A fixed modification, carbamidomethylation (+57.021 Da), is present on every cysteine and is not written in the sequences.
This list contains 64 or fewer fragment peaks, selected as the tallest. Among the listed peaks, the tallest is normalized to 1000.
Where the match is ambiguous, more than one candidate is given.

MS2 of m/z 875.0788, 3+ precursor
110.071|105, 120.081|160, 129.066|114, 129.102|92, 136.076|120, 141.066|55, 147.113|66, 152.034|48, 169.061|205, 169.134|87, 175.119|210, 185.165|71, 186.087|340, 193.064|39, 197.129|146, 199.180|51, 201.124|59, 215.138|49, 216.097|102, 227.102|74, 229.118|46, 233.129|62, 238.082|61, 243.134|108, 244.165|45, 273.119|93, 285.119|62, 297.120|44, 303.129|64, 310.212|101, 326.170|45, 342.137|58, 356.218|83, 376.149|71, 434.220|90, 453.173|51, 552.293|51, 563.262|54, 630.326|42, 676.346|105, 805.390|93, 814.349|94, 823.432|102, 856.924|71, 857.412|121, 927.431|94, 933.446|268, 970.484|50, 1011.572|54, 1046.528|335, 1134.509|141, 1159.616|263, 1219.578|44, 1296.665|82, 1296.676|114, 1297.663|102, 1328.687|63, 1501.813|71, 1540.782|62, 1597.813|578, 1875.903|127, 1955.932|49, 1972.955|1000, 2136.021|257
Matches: {"GQSSQYPYDGPFHLIQEIECVR": "99%"}
PTMs: only the fixed ones; Calculated mass: 2622.2173 Da; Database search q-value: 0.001; Observed mass: 2622.215 Da; Order not fixed by the main ion series: G1-Q2, S4-Q5, P11-F12, C20-V21
Marked peaks:
110.071|105 <immonium H>, 120.081|160 <immonium F>, 129.066|114 <none>, 129.102|92 <none>, 136.076|120 <immonium Y>, 141.066|55 <none>, 147.113|66 <none>, 152.034|48 <none>, 169.061|205 <b(2)-NH3>, 169.134|87 <none>, 175.119|210 <y(1)>, 185.165|71 <none>, 186.087|340 <b(2)>, 193.064|39 <none>, 197.129|146 <none>, 199.180|51 <none>, 201.124|59 <none>, 215.138|49 <int(EI-CO)>, 216.097|102 <int(QS)>, 227.102|74 <none>, 229.118|46 <none>, 233.129|62 <none>, 238.082|61 <none>, 243.134|108 <int(EI)>, 244.165|45 <none>, 273.119|93 <b(3)>, 285.119|62 <int(QSS-H2O)>, 297.120|44 <none>, 303.129|64 <int(QSS)>, 310.212|101 <none>, 326.170|45 <none>, 342.137|58 <b(4)-H2O>, 356.218|83 <none>, 376.149|71 <int(PYD)>, 434.220|90 <y(3)>, 453.173|51 <none>, 552.293|51 <none>, 563.262|54 <y(4)>, 630.326|42 <none>, 676.346|105 <y(5)>, 805.390|93 <y(6)>, 814.349|94 <none>, 823.432|102 <none>, 856.924|71 <y(14) 2+>, 857.412|121 <none>, 927.431|94 <none>, 933.446|268 <y(7)>, 970.484|50 <none>, 1011.572|54 <none>, 1046.528|335 <y(8)>, 1134.509|141 <none>, 1159.616|263 <y(9)>, 1219.578|44 <y(20) 2+>, 1296.665|82 <none>, 1296.676|114 <y(10)>, 1297.663|102 <none>, 1328.687|63 <none>, 1501.813|71 <none>, 1540.782|62 <y(12)>, 1597.813|578 <y(13)>, 1875.903|127 <y(15)>, 1955.932|49 <y(16)-NH3>, 1972.955|1000 <y(16)>, 2136.021|257 <y(17)>

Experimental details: Organisms in this study: Spodoptera frugiperda and Trichoplusia ni. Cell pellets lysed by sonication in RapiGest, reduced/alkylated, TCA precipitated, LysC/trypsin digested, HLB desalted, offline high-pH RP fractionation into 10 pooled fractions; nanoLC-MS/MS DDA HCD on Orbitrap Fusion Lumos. Recorded for this sample: strain: Sf21; material: cells; extract: tryptic peptides, high pH reversed-phase prefractionated; method: MaxQuant Andromeda peak list, HCD FTMS. The protease used was trypsin. Fragment peaks have been charge-reduced to 1+ wherever their charge could be determined.